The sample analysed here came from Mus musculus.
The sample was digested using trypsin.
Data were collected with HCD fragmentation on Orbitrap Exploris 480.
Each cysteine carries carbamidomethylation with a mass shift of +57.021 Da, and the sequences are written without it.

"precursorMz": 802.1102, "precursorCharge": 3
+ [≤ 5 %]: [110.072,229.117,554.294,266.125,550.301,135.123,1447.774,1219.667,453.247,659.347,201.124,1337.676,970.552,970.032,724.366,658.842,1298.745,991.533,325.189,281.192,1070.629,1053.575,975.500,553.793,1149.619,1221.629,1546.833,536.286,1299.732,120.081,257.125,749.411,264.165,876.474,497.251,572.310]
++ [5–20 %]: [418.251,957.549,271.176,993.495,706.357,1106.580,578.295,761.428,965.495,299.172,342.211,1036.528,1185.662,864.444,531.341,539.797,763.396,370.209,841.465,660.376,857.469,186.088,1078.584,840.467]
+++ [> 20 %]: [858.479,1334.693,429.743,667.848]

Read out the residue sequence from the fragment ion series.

The precursor, m/z 802.1102 with charge state 3+, has neutral mass 2403.309 Da.

Start at 19.018 (water plus a proton) and follow the y series from the C-terminus:
y 281.192: +262.174 = a stretch of undetermined residues
y 418.251: +137.059 = H
y 531.341: +113.090 = L/I
y 660.376: +129.035 = E
y 761.428: +101.052 = T
y 858.479: +97.051 = P
y 957.549: +99.070 = V
y 1070.629: +113.080 = L/I
y 1185.662: +115.033 = D
y 1298.745: +113.083 = L/I
From the end of the y ladder to the whole peptide (MH+): 1105.57 = a stretch of undetermined residues

For the b series, read from the N-terminus and start from a proton (1.007):
b 186.088: +185.081 = a gap that fits A + N, or G + Q (order open)
b 299.172: +113.084 = L/I
b 370.209: +71.037 = A
b 572.310: +202.101 = a mass that would fit T + T
b 993.495: +421.185 = a stretch of undetermined residues
b 1106.580: +113.085 = L/I
b 1219.667: +113.087 = L/I
b 1334.693: +115.026 = D
b 1447.774: +113.081 = L/I
b 1546.833: +99.059 = V

What the steps support is <gap 185.081>LA<gap 202.101><gap 421.185>LLDLVPTELH<gap 262.174>; they leave the rest open. Any L could be I.

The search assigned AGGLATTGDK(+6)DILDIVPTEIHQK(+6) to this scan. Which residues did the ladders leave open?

AGG accounts for the 185.081 gap (calc. 185.080).
TT accounts for the 202.101 gap (calc. 202.095).
GDK(+6)D accounts for the 421.185 gap (calc. 421.190).
QK(+6) accounts for the 262.174 gap (calc. 262.174).
Its calculated mass is 2403.305 Da, and the precursor gives 2403.309.

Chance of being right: 0.99
Assignments:
858.48 → y7
1334.69 → b14
429.74 → y7^2
667.85 → b14^2
418.25 → y3
957.55 → y8
271.18 → a4
993.50 → b11
706.36 → int. PTEIHQ
1106.58 → b12
578.30 → int. PTEIH
761.43 → y6
965.50 → a11
299.17 → b4
342.21 → a5
1185.66 → y10
531.34 → y4
370.21 → b5
660.38 → y5
186.09 → b3
1078.58 → a12
840.47 → y7-H2O
110.07 → immonium H
229.12 → int. DI
554.29 → b7-H2O
266.13 → int. HQ
135.12 → y1-H2O
1447.77 → b15
1219.67 → b13
453.25 → b6-H2O
659.35 → b14-H2O^2 iso1
201.12 → int. DI-CO
658.84 → b14-H2O^2
1298.75 → y11
281.19 → y2
1070.63 → y9
1053.58 → y19^2
553.79 → b12^2
1546.83 → b16
264.17 → y2-NH3
497.25 → b11^2
572.31 → b7